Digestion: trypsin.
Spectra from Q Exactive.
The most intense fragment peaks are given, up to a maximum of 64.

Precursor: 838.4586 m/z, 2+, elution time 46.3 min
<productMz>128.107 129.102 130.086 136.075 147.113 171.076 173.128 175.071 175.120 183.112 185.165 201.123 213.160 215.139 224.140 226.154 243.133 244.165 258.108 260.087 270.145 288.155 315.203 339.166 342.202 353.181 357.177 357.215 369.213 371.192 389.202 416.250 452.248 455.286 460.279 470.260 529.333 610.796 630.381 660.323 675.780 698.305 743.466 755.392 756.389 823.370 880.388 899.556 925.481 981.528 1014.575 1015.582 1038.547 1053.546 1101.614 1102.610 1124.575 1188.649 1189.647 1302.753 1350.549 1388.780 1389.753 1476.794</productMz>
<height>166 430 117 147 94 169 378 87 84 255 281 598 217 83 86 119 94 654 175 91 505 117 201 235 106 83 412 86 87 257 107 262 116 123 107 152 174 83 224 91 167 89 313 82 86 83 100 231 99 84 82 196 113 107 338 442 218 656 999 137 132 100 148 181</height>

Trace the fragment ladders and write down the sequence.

Precursor (2+) at m/z 838.4586: neutral mass 1674.903 Da.

y series, read from the C-terminus, beginning at water plus a proton (19.018):
y1 147.113: +128.095 = K
y2 244.165: +97.052 = P
y3 315.203: +71.038 = A
y4 416.250: +101.047 = T
y5 529.333: +113.083 = L/I
y6 630.381: +101.048 = T
y7 743.466: +113.085 = L/I
y ion 899.556: +156.090 = a gap, perhaps R, or G + V
y ion 1014.575: +115.019 = D
y ion 1101.614: +87.039 = S
y ion 1188.649: +87.035 = S
Delta mass, final y ion to intact peptide (MH+): 487.26 = a gap that this step does not resolve

b ladder from the N-terminus, baseline proton = 1.007:
b2 201.123: +200.116 = a gap, perhaps L/I + S, or T + V
b3 288.155: +87.032 = S

Between the cleavages of b 288.155 and y 1188.649, by the precursor mass: 200.11 = a gap, perhaps L/I + S, or T + V

Partial sequence: (200.116 Da)S(200.11 Da)SSD(156.090 Da)LTLTAPK. Any L could be I.

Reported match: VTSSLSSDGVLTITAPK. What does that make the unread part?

Gap 200.116 -> VT (200.116)
Gap 200.11 -> SL (200.116)
Gap 156.090 -> GV (156.090)
The whole peptide comes to 1674.904 Da, against 1674.903 measured.

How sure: 99%
Peaks accounted for: 147.113 is y1 | 244.165 is y2 | 315.203 is y3 | 416.250 is y4 | 529.333 is y5 | 630.381 is y6 | 743.466 is y7 | 899.556 is y9 | 1014.575 is y10 | 1101.614 is y11 | 1188.649 is y12 | 201.123 is b2 | 288.155 is b3 | 129.102 is y1-18 | 130.086 is y1-17 | 226.154 is y2-18 | 183.112 is b2-18 | 270.145 is b3-18 | 357.177 is b4-18 | 470.260 is b5-18 | 173.128 is a2 | 175.071 is int(SS) | 185.165 is int(VL-28) | 213.160 is int(VL) | 215.139 is int(LT) | 260.087 is int(SDG) | 389.202 is int(TSSL) | 1102.610 is y11 iso1